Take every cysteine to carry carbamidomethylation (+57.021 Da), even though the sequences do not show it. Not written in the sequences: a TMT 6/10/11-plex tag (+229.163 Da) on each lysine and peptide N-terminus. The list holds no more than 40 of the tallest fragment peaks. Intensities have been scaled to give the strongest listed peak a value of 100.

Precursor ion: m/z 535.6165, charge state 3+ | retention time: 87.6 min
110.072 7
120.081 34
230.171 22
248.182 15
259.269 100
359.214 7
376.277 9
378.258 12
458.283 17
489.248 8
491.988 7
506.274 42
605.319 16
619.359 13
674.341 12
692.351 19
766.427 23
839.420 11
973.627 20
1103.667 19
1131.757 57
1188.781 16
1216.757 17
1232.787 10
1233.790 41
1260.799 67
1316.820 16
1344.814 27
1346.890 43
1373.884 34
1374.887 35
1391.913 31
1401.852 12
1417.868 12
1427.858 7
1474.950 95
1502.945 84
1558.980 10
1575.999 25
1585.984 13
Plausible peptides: {"EVM[+15.9949]SFFLPSFR": 0.99}
Formula: C73[13C]4H114N15[15N]O19S | Theoretical neutral mass: 1603.8271 Da | Explained intensity: 21% | From protein: Surfactin synthase thioesterase subunit (srfAD, Q08788) | Protein positions: 151-161 | Observed mass: 1603.828 Da | Order not shown by the fragments: P8-R11
Matched peaks: 120.081 imm F, 230.171 whole tag, 359.214 b1, 458.283 b2, 489.248 y4-NH3, 506.274 y4, 605.319 b3, 619.359 y5, 674.341 b4-H2O, 692.351 b4, 766.427 y6, 839.420 b5

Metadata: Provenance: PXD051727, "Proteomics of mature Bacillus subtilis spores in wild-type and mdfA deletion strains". The biological material was derived from Bacillus subtilis PY79. Protease: trypsin. Acquired on Orbitrap Fusion.